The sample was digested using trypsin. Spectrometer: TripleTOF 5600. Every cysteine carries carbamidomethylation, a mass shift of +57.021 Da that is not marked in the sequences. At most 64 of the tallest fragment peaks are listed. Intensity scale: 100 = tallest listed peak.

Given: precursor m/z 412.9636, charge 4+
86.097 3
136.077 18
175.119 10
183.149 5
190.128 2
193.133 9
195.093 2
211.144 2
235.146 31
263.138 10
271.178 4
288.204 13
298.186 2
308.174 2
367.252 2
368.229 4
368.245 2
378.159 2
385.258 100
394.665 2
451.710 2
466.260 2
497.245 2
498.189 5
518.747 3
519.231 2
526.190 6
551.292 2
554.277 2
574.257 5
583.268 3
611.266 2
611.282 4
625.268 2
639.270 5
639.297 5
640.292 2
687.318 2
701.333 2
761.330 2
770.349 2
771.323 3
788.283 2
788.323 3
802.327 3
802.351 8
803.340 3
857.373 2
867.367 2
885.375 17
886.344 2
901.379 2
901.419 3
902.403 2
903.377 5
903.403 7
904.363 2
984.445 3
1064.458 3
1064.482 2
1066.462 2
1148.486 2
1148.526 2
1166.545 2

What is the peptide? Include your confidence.
#1 YVDSEGHLYTVPIR (prob. 0.99)

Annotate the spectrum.
immonium L/I = 86.097 | immonium Y = 136.077 | y1 = 175.119 | internal PI-CO = 183.149 | y3^2+ = 193.133 | internal PI = 211.144 | a2 = 235.146 | b2 = 263.138 | y2-NH3 = 271.178 | y2 = 288.204 | internal GHL = 308.174 | y3-NH3 = 368.229 | b3 = 378.159 | y3 = 385.258 | b7^2+ = 394.665 | b10-H2O^2+ = 574.257 | b10^2+ = 583.268 | b7 = 788.323 | b8 = 901.419 | b9 = 1064.458

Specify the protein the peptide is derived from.
Caveolin-1 (CAV1, Q03135), residues 6 to 19.

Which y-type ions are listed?
y1, y2 and y3.

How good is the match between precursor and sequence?
Error in ppm: -0.2 (calculated m/z 412.9637).